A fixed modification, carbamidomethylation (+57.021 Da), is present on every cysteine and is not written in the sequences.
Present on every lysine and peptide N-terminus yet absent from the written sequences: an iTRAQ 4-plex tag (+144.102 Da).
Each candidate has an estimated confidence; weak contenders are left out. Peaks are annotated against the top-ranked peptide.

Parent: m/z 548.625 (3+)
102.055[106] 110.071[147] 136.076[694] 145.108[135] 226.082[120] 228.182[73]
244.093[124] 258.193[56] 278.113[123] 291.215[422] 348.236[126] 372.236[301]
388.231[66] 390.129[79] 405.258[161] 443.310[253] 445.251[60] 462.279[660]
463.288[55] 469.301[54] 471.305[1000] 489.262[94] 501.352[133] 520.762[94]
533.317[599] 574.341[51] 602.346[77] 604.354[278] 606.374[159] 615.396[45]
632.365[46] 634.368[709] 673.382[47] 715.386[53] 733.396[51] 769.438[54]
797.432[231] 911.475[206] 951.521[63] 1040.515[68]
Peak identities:
- 291.215: y1 +K
- 405.258: y2 +N
- 462.279: y3 +G
- 533.317: y4 +A
- 604.354: y5 +A
- 733.396: y6 +E
- 258.193: b1 +I
- 372.236: b2 +N
- 471.305: b3 +V
- 634.368: b4 +Y
- 797.432: b5 +Y
- 911.475: b6 +N
- 1040.515: b7 +E
- 388.231: y2-17
- 445.251: y3-17
- 715.386: y6-18
- 443.310: a3
- 606.374: a4
- 769.438: a5
- 226.082: internal NE-18
- 244.093: internal NE
- 278.113: internal YN
- 102.055: immonium E
- 136.076: immonium Y
- 145.108: cleaved tag
Assignment: INVYYNEAAGNK [0.99]
Molecular formula: C68[13C]6H114N18[15N]2O22; Share of listed intensity explained: 85%; Cleavages seen: 11 of 11; Protein: Tubulin beta-2A chain (Tubb2a, Q7TMM9); Residues: 47-58; Organism: Mus musculus; Residues whose order the peaks leave open: none

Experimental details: Species: Mus musculus. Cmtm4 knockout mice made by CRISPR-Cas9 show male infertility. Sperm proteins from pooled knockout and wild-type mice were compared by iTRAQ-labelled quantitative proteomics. Conditions of this sample: material: sperm; itraq mix: Cmtm4 knockout and wild type. Enzymatic digestion was performed using trypsin. Acquisition instrument: Q Exactive.